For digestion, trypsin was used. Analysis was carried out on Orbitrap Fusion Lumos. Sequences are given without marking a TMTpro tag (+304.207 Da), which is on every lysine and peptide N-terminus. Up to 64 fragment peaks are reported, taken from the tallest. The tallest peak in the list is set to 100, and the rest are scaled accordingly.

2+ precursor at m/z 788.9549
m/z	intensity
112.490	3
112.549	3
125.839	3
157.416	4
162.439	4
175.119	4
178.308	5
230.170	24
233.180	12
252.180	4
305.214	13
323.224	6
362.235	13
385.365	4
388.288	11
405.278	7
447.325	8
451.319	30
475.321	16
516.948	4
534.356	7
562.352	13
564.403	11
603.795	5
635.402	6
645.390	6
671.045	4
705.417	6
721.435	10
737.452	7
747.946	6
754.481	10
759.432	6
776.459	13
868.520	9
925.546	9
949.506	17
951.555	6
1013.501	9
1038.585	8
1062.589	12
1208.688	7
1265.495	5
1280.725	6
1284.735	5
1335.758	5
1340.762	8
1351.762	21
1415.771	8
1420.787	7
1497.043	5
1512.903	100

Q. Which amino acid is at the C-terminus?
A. That is lysine (K).

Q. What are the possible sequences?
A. GLSM[Oxidation]NW[Trp->Kynurenin]LK, probability 90%

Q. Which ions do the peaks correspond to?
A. whole tag 305.214, b(1) 362.235, a(2) 447.325, y(1) 451.319, b(2) 475.321, a(3) 534.356, b(3) 562.352, y(2) 564.403, b(4)-CH4SO 645.390, y(3)-NH3 737.452, y(3) 754.481, b(5)-CH4SO 759.432, y(4) 868.520, b(6)-CH4SO 949.506, y(5)-CH4SO 951.555, b(6) 1013.501, y(6)-CH4SO 1038.585, b(7)-CH4SO 1062.589

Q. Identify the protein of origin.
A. Mitochondrial coenzyme A transporter SLC25A42 (Slc25a42, Q8R0Y8), residues 287 to 294.

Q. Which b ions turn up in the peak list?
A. b1, b2, b3 and b6.

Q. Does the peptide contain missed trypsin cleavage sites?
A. Missed sites: 0.